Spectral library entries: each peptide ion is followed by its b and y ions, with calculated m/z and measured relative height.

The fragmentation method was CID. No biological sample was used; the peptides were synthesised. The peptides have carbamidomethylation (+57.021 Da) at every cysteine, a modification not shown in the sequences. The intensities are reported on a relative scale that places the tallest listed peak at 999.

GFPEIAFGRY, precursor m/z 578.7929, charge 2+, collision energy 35
- 182.081 | 17 y1
- 205.097 | 9 b2
- 302.150 | 4 b3
- 307.158 | 1 y5²⁺
- 338.182 | 14 y2
- 363.700 | 1 y6²⁺
- 395.204 | 85 y3
- 428.222 | 1 y7²⁺
- 431.193 | 16 b4
- 476.748 | 999 y8²⁺
- 488.256 | 187 b9²⁺
- 542.272 | 118 y4
- 544.277 | 80 b5
- 550.282 | 4 y9²⁺
- 613.309 | 128 y5
- 615.314 | 91 b6
- 726.393 | 54 y6
- 762.382 | 64 b7
- 819.404 | 11 b8
- 855.436 | 14 y7
- 952.489 | 68 y8
- 975.505 | 79 b9

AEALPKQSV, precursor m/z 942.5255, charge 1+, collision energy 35
- 272.124 | 6 b3
- 333.177 | 31 y3
- 385.208 | 11 b4
- 461.272 | 48 y4
- 482.261 | 7 b5
- 558.325 | 999 y5
- 610.356 | 30 b6
- 671.409 | 79 y6
- 738.414 | 325 b7
- 742.446 | 167 y7
- 825.446 | 157 b8
- 871.488 | 6 y8

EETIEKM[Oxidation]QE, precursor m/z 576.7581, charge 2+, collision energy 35
- 259.092 | 149 b2
- 276.119 | 112 y2
- 276.128 | 112 y4²⁺
- 340.650 | 3 y5²⁺
- 360.140 | 71 b3
- 397.192 | 66 y6²⁺
- 423.154 | 122 y3
- 439.202 | 96 b7²⁺
- 447.715 | 230 y7²⁺
- 473.224 | 100 b4
- 503.232 | 286 b8²⁺
- 512.237 | 82 y8²⁺
- 551.249 | 609 y4
- 602.267 | 77 b5
- 680.292 | 999 y5
- 730.362 | 51 b6
- 793.376 | 252 y6
- 877.397 | 143 b7
- 894.424 | 221 y7
- 1005.456 | 76 b8
- 1023.466 | 3 y8

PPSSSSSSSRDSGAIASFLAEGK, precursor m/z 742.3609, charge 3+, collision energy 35
- 259.153 | 22 y5²⁺
- 282.145 | 18 b3
- 333.177 | 69 y3
- 369.177 | 47 b4
- 376.203 | 11 y7²⁺
- 404.214 | 120 y4
- 456.209 | 90 b5
- 468.263 | 22 y9²⁺
- 480.723 | 58 b10²⁺
- 517.298 | 115 y5
- 532.293 | 87 y11²⁺
- 538.236 | 157 b11²⁺
- 543.241 | 55 b6
- 581.752 | 98 b12²⁺
- 610.263 | 79 b13²⁺
- 630.273 | 71 b7
- 633.322 | 66 y13²⁺
- 645.781 | 222 b14²⁺
- 664.366 | 492 y6
- 702.323 | 213 b15²⁺
- 717.305 | 307 b8
- 751.398 | 162 y7
- 754.889 | 92 y15²⁺
- 781.358 | 109 b17²⁺
- 798.405 | 210 y16²⁺
- 804.337 | 75 b9
- 822.436 | 311 y8
- 854.892 | 143 b18²⁺
- 885.437 | 171 y18²⁺
- 911.434 | 312 b19²⁺
- 928.953 | 184 y19²⁺
- 935.520 | 159 y9
- 946.953 | 201 b20²⁺
- 960.438 | 106 b10
- 972.469 | 239 y20²⁺
- 1006.557 | 133 y10
- 1011.474 | 601 b21²⁺
- 1015.985 | 301 y21²⁺
- 1039.985 | 218 b22²⁺
- 1063.578 | 137 y11
- 1064.511 | 999 y22²⁺
- 1075.465 | 58 b11
- 1150.610 | 99 y12
- 1162.497 | 55 b12
- 1219.519 | 30 b13
- 1265.637 | 42 y13
- 1290.556 | 21 b14
- 1403.640 | 17 b15
- 1474.677 | 15 b16
- 1561.709 | 6 b17

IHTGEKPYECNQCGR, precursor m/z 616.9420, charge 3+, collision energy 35
- 175.119 | 1 y1
- 205.113 | 3 b4²⁺
- 232.140 | 7 y2
- 251.150 | 282 b2
- 260.618 | 2 y4²⁺
- 317.640 | 2 y5²⁺
- 352.198 | 32 b3
- 382.208 | 1 b7²⁺
- 392.171 | 13 y3
- 409.219 | 3 b4
- 462.177 | 1 y7²⁺
- 463.740 | 4 b8²⁺
- 520.230 | 32 y4
- 538.262 | 13 b5
- 543.708 | 1 y8²⁺
- 592.235 | 46 y9²⁺
- 608.277 | 26 b10²⁺
- 634.273 | 24 y5
- 656.282 | 31 y10²⁺
- 665.298 | 7 b11²⁺
- 666.357 | 6 b6
- 720.803 | 17 y11²⁺
- 729.328 | 10 b12²⁺
- 794.303 | 41 y6
- 799.838 | 999 y13²⁺
- 809.343 | 2 b13²⁺
- 837.854 | 2 b14²⁺
- 923.346 | 12 y7
- 926.473 | 5 b8
- 1055.516 | 4 b9
- 1086.409 | 2 y8
- 1183.462 | 23 y9